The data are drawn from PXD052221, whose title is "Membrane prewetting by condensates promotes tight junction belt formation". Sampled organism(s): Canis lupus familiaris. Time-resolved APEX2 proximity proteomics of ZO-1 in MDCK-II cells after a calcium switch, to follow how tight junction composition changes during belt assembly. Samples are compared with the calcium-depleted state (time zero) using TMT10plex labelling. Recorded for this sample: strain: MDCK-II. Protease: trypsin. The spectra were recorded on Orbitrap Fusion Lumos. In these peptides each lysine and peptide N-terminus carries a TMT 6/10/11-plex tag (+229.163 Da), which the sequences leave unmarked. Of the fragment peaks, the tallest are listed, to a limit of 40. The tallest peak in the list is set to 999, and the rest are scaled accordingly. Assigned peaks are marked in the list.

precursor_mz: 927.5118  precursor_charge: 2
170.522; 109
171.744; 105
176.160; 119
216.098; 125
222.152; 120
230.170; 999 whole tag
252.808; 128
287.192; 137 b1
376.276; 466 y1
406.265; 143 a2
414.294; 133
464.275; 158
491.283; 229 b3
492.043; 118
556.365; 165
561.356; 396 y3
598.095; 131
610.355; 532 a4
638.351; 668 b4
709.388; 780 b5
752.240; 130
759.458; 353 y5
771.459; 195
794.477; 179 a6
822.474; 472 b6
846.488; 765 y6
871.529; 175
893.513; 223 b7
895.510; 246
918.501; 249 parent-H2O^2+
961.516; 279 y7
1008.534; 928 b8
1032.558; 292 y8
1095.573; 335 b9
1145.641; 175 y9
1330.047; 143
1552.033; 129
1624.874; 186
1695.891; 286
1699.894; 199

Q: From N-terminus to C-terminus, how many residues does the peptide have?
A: 14 amino acid residues.

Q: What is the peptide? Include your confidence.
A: GFGFAIADSPTGQK
Match confidence: 0.99

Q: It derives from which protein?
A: Membrane-associated guanylate kinase, WW and PDZ domain-containing protein 3 (MAGI3, A0A8C0P4L5), residues 587 to 600.

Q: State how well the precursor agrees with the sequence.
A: The computed m/z is 927.5117; the error is therefore +0.1 ppm.

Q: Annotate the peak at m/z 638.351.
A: That's b4 at m/z 638.351, in other words the first 4 residues (GFGF), charge 1+.

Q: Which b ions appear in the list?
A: b1, b3, b4, b5, b6, b7, b8 and b9.